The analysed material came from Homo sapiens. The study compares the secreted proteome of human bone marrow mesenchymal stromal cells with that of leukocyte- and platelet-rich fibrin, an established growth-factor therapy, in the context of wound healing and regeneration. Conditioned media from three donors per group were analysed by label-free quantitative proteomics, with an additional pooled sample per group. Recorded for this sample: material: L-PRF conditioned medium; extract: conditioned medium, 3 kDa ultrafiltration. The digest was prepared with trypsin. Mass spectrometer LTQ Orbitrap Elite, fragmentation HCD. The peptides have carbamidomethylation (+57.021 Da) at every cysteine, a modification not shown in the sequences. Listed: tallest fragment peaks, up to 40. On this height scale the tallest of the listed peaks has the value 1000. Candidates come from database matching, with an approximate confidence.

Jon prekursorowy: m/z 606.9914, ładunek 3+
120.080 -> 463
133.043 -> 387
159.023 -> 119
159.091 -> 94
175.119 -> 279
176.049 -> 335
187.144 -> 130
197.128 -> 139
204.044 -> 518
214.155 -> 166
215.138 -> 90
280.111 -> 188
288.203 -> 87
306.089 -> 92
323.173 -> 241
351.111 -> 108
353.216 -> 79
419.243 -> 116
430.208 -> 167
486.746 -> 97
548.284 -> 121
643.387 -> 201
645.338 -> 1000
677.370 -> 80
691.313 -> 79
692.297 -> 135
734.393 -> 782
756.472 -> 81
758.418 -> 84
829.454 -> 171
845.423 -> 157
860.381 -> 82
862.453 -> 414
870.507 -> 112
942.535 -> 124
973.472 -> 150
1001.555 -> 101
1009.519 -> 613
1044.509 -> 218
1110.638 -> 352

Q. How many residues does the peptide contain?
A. Residue count: 16.

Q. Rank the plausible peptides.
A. QLNDTHPALAIPELMR
Confidence: high, 99%
Could also be: nothing close

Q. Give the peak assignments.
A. 175.119 [y1]; 419.243 [y3]; 548.284 [y4]; 645.338 [y5]; 323.173 [y5 2+]; 758.418 [y6]; 829.454 [y7]; 942.535 [y8]; 1110.638 [y10]; 691.313 [b6-H2O]; 692.297 [b6-NH3]; 860.381 [b8-NH3]; 430.208 [b8-H2O 2+]; 973.472 [b9-NH3]; 486.746 [b9-H2O 2+]; 1044.509 [b10-NH3]; 214.155 [a2]; 353.216 [PALA internal]

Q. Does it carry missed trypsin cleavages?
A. None were missed.

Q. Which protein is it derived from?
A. Glycogen phosphorylase, liver form (PYGL, P06737), residues 337 to 352.